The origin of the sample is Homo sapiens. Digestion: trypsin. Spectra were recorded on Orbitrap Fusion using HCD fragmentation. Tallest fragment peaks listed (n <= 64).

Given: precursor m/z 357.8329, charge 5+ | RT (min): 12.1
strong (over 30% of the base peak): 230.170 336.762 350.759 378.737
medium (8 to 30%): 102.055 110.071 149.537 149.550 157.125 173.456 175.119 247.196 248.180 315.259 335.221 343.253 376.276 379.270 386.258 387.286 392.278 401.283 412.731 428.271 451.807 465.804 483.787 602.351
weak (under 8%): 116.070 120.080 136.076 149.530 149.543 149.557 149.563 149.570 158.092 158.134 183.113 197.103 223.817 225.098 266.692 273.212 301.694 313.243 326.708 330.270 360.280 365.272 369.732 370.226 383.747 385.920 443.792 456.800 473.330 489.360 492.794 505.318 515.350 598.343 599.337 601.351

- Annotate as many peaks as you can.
  175.119 [y1 +R], 266.692 [y2++ +K[+229.1629]], 335.221 [y3++ +H], 223.817 [y3+++], 378.737 [y4++ +S], 428.271 [y5++ +V], 492.794 [y6++ +E], 343.253 [b1 +[+229.1629]-L], 350.759 [b2++ +K[+229.1629]], 401.283 [b3++ +T], 465.804 [b4++ +E], 158.092 [y1-NH3], 515.350 [y2-NH3], 326.708 [y3-NH3++], 369.732 [y4-H2O++], 370.226 [y4-NH3++], 483.787 [y6-H2O++], 392.278 [b3-H2O++], 456.800 [b4-H2O++], 315.259 [a1], 102.055 [imm. E], 110.071 [imm. H], 230.170 [tag ion]

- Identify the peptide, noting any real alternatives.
  [+229.1629]-LK[+229.1629]TEVSHK[+229.1629]R
Est. probability: 99%

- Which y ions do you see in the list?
  y1, y2, y3, y4, y5 and y6.

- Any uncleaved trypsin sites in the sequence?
  The chain stayed uncut after K2 and K8, which makes 2.

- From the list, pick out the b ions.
  b1, b2, b3 and b4.